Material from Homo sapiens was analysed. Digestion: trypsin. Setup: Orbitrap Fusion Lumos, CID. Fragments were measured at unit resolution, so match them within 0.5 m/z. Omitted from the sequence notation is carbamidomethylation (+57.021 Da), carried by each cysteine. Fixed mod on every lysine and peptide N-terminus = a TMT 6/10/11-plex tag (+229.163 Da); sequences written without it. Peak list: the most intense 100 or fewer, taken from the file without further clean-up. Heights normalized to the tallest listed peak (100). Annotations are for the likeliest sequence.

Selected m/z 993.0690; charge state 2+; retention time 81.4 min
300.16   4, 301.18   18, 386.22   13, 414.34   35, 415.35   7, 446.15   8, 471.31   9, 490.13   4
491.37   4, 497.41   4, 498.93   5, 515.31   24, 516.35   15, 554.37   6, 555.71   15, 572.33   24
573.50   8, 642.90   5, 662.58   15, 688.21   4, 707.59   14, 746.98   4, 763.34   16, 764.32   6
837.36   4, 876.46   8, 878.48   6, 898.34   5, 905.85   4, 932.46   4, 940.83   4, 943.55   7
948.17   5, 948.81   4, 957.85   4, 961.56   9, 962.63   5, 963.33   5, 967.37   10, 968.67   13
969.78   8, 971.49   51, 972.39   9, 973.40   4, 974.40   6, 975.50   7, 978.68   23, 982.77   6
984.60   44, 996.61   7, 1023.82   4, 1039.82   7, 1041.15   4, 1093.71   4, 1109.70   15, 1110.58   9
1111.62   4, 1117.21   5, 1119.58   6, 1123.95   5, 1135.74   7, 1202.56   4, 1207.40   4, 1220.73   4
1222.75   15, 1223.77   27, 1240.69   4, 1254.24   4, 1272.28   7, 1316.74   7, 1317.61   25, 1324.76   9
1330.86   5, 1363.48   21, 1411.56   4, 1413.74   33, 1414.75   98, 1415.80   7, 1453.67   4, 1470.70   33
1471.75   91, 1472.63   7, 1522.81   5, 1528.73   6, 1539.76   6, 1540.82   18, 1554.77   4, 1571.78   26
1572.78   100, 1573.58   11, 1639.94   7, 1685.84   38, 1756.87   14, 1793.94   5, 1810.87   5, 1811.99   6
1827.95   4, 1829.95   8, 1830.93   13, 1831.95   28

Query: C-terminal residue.
Arginine, symbol R.

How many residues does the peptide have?
Its length is 17 residues.

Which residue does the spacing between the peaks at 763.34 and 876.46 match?
The peaks are 113.12 apart, matching leucine or isoleucine (L/I) with residue mass 113.08.

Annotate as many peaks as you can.
  446.15 y4
  763.34 y7 +TSE
  876.46 y8 +I
  1316.74 y12
  1413.74 y13 +P
  707.59 y13++
  1470.70 y14 +G
  1571.78 y15 +T
  301.18 b1 +A
  414.34 b2 +I
  515.31 b3 +T
  572.33 b4 +G
  996.61 b8
  1109.70 b9 +L
  1222.75 b10 +I
  1539.76 b13 +TSE
  1810.87 b16 +VTA
  971.49 y9-H2O
  1202.56 y11-NH3
  1453.67 y14-NH3
  1554.77 y15-NH3
  497.41 b3-H2O
  554.37 b4-H2O
  386.22 a2
  415.35 b2 isotope
  573.50 b4 isotope
  764.32 y7 isotope
  972.39 y9-H2O isotope
  1110.58 b9 isotope
  1811.99 b16 isotope

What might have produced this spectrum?
AITGPPTELITSEVTAR 99%

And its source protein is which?
Collagen alpha-1(XIV) chain (COL14A1, Q05707), residues 351 to 367.

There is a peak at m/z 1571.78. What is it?
At m/z 1571.78 the ion is y15, which denotes the last 15 residues (TGPPTELITSEVTAR), charge 1+.

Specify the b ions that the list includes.
b1, b2, b3, b4, b8, b9, b10, b13 and b16.

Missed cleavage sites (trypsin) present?
Missed sites: 0.